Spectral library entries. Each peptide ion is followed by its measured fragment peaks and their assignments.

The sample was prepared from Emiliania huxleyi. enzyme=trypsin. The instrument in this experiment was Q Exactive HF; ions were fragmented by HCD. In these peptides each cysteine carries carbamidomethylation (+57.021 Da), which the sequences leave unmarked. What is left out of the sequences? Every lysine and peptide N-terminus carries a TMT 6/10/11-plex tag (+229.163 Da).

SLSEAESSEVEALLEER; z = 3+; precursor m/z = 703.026
<peaks>
mz:102.056 int:42 imm. E
mz:110.072 int:13
mz:115.087 int:9
mz:116.071 int:10
mz:120.081 int:51
mz:136.076 int:18
mz:147.077 int:16
mz:155.082 int:26
mz:157.061 int:11
mz:158.093 int:20 y1-NH3
mz:159.092 int:9
mz:169.134 int:17
mz:171.077 int:14
mz:173.092 int:8 int(EA-CO)
mz:175.119 int:73 y1
mz:181.061 int:17
mz:183.113 int:17 int(LS-H2O)
mz:183.149 int:8
mz:188.160 int:8
mz:189.087 int:8 int(SE-CO)
mz:197.129 int:10
mz:199.072 int:46 int(SE-H2O)
mz:200.140 int:8
mz:201.087 int:30 int(EA)
mz:201.124 int:15 int(LS)
mz:217.082 int:27 int(SE)
mz:229.119 int:20 int(EV)
mz:230.171 int:100 whole tag
mz:248.181 int:29
mz:250.082 int:9
mz:268.093 int:12
mz:269.125 int:8
mz:284.124 int:12
mz:286.104 int:11
mz:287.136 int:9 y2-NH3
mz:304.162 int:70 y2
mz:315.260 int:9
mz:317.202 int:18 b1
mz:343.255 int:22
mz:345.197 int:11
mz:359.203 int:12
mz:376.276 int:95
mz:411.259 int:9
mz:423.724 int:17
mz:430.287 int:23 b2
mz:433.205 int:28 y3
mz:473.329 int:8
mz:489.360 int:23
mz:499.308 int:12 b3-H2O
mz:517.319 int:22 b3
mz:546.289 int:32 y4
mz:590.408 int:11
mz:618.367 int:9 a4
mz:628.351 int:11 b4-H2O
mz:646.362 int:94 b4
mz:659.373 int:22 y5
mz:717.399 int:45 b5
mz:730.410 int:17 y6
mz:846.442 int:25 b6
mz:859.452 int:20 y7
mz:915.464 int:11 b7-H2O
mz:933.474 int:12 b7
mz:958.522 int:11 y8
mz:1002.495 int:10 b8-H2O
</peaks>
Match confidence: 0.99

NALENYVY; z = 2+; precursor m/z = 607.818
<peaks>
mz:102.055 int:3 imm. E
mz:110.072 int:3
mz:119.050 int:9
mz:120.081 int:4
mz:123.044 int:1
mz:136.076 int:100 imm. Y
mz:147.044 int:1
mz:158.093 int:1
mz:159.092 int:1
mz:165.055 int:7
mz:173.150 int:2
mz:175.119 int:2
mz:175.157 int:1
mz:176.160 int:2
mz:181.061 int:1
mz:182.081 int:9 y1
mz:186.154 int:2
mz:188.160 int:2
mz:216.066 int:1
mz:226.082 int:6 int(EN-H2O)
mz:229.167 int:1
mz:230.171 int:28 whole tag
mz:233.092 int:3
mz:235.144 int:3
mz:244.093 int:1 int(EN)
mz:247.197 int:1
mz:248.181 int:3
mz:250.119 int:3 int(NY-CO)
mz:264.671 int:1
mz:278.114 int:1 int(NY)
mz:281.150 int:3 y2
mz:301.244 int:1
mz:315.260 int:3
mz:316.219 int:1 a1
mz:329.239 int:1
mz:343.255 int:4
mz:344.124 int:2
mz:344.213 int:10 b1
mz:376.276 int:6
mz:387.256 int:5 a2
mz:414.247 int:2
mz:415.251 int:30 b2
mz:416.235 int:1
mz:416.779 int:2
mz:430.287 int:1
mz:430.776 int:2
mz:452.298 int:1
mz:467.745 int:4
mz:500.340 int:3 a3
mz:527.333 int:1
mz:528.335 int:21 b3
mz:545.337 int:1
mz:592.352 int:1
mz:629.382 int:3 a4
mz:657.378 int:21 b4
mz:726.403 int:1
mz:743.427 int:2 a5
mz:754.395 int:2 b5-NH3
mz:770.418 int:1
mz:771.420 int:22 b5
mz:906.488 int:2 a6
mz:934.485 int:3 b6
</peaks>
Match confidence: 0.99

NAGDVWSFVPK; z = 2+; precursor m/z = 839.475
<peaks>
mz:100.104 int:2
mz:110.072 int:3
mz:120.081 int:13 imm. F
mz:136.076 int:10
mz:155.082 int:4
mz:157.097 int:2
mz:159.092 int:8 imm. W
mz:167.082 int:2
mz:169.097 int:2
mz:169.134 int:3 int(VP-CO)
mz:173.150 int:7
mz:175.119 int:6
mz:175.156 int:2
mz:176.160 int:5
mz:183.113 int:3
mz:183.149 int:4
mz:186.153 int:9
mz:188.160 int:9
mz:197.129 int:3 int(VP)
mz:201.123 int:4
mz:213.087 int:2
mz:227.103 int:2
mz:229.167 int:4
mz:230.170 int:100 whole tag
mz:247.197 int:6
mz:248.181 int:10
mz:273.212 int:6
mz:287.192 int:3
mz:301.207 int:5
mz:313.244 int:3
mz:316.200 int:3
mz:316.218 int:8 a1
mz:319.210 int:3
mz:343.255 int:4
mz:344.213 int:22 b1
mz:345.197 int:2
mz:358.229 int:2
mz:359.213 int:3
mz:376.276 int:34 y1
mz:386.260 int:3
mz:387.255 int:7 a2
mz:403.177 int:3
mz:414.292 int:3
mz:415.250 int:9 b2
mz:433.297 int:2
mz:472.272 int:7 b3
mz:472.325 int:5
mz:473.329 int:100 y2
mz:515.316 int:3
mz:542.350 int:2
mz:570.272 int:3 b4-NH3
mz:572.398 int:3 y3
mz:586.295 int:4
mz:587.299 int:63 b4
mz:686.367 int:17 b5
mz:806.498 int:2 y5
mz:812.409 int:2
mz:872.445 int:5 b6
mz:941.468 int:7 b7-H2O
mz:959.480 int:7 b7
mz:1078.552 int:3 a8
mz:1088.536 int:4 b8-H2O
mz:1106.549 int:3 b8
mz:1205.614 int:3 b9
</peaks>
Match confidence: 0.99